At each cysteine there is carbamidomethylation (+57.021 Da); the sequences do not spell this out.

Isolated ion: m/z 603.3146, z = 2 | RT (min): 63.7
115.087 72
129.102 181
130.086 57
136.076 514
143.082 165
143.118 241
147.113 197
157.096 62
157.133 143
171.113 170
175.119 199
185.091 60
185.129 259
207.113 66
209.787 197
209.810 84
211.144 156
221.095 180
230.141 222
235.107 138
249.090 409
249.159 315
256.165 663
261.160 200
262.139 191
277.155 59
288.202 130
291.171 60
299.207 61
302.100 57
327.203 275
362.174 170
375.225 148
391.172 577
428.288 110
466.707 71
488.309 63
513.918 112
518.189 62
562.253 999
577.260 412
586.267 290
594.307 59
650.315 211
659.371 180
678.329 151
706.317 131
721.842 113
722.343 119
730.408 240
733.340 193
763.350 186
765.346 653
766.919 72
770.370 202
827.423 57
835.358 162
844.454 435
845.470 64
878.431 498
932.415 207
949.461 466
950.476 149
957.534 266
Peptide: M[Oxidation]TLNAGNILDK (99%)
Modified residues: oxidation on M1; Theoretical neutral mass: 1204.6122 Da; Error: +2.1 ppm; Bonds covered: 8 of 10; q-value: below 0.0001; Protein: Serine--tRNA ligase (serS, A0A3Q8CB08); Location: 301-311; Taxon: Liquorilactobacillus hordei; Residues the ladder does not order: M1-T2, G6-N7
Matched peaks: y1-H2O (129.102), y1-NH3 (130.086), y1 (147.113), b2-CH4SO (185.091), a2 (221.095), b2 (249.090), y2 (262.139), b3 (362.174), y3 (375.225), y4 (488.309), b6-H2O (586.267), precursor-H2O 2+ (594.307), y6 (659.371), y7 (730.408), y8-NH3 (827.423), y8 (844.454), y9 (957.534)

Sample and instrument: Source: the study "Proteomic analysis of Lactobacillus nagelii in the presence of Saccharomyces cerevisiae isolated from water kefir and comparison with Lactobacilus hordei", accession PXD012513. Recorded for this sample: organism: Liquorilactobacillus hordei; strain: TMW 1.1822; material: whole culture cells; treatment: none (single culture); time: 10 hour; medium: water kefir medium. Protein cleavage by trypsin. Mass spectrometer: Q Exactive HF. Fragmentation method: HCD.